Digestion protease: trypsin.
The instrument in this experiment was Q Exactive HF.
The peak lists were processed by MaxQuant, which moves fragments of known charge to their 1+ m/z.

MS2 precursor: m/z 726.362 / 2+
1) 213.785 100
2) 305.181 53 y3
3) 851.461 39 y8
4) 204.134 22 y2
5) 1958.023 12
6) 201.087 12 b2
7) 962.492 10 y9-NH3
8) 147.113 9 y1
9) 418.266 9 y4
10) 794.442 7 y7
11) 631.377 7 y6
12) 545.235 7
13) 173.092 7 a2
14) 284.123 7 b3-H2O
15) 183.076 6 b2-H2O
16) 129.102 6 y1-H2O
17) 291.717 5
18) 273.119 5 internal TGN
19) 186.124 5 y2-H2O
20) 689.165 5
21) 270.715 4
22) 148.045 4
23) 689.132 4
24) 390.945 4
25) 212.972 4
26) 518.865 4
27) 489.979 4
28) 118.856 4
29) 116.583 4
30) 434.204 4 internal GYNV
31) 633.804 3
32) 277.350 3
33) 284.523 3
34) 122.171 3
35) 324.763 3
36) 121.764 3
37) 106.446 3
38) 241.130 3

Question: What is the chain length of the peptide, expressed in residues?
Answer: 14 amino acid residues.

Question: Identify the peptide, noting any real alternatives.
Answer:
1. EATGNQGYNVITGK (99%)

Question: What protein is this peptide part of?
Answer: Chaperonin GroEL 2 (groEL2, P22034), residues 473 to 486.